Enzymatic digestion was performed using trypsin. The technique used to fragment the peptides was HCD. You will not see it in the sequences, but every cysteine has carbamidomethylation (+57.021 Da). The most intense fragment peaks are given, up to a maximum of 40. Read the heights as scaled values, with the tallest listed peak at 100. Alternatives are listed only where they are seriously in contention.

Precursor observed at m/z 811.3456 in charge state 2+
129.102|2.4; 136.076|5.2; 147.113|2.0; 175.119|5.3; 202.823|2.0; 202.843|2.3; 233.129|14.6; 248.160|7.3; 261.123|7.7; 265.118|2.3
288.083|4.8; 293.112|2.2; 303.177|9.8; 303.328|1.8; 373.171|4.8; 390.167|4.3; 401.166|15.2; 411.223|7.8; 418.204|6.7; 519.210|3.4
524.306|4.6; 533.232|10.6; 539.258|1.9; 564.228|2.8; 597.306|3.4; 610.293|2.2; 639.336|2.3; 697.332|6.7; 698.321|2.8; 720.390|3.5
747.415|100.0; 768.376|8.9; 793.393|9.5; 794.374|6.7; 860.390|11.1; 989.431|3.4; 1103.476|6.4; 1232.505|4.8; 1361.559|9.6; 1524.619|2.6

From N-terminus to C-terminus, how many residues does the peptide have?
A total of 13 residues.

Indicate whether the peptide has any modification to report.
No modifications to list.

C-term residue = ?
It is arginine (R).

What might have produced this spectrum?
- PYEENEYSASNYR [99%]

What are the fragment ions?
{"imm(Y)": 136.076, "y1": 175.119, "a2": 233.129, "b2": 261.123, "b3": 390.167, "b4": 519.210, "y4": 539.258, "y5": 610.293, "y6": 697.332, "y7": 860.390, "y8": 989.431, "y9": 1103.476, "y10": 1232.505, "y11": 1361.559, "y12": 1524.619}

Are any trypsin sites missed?
No missed sites.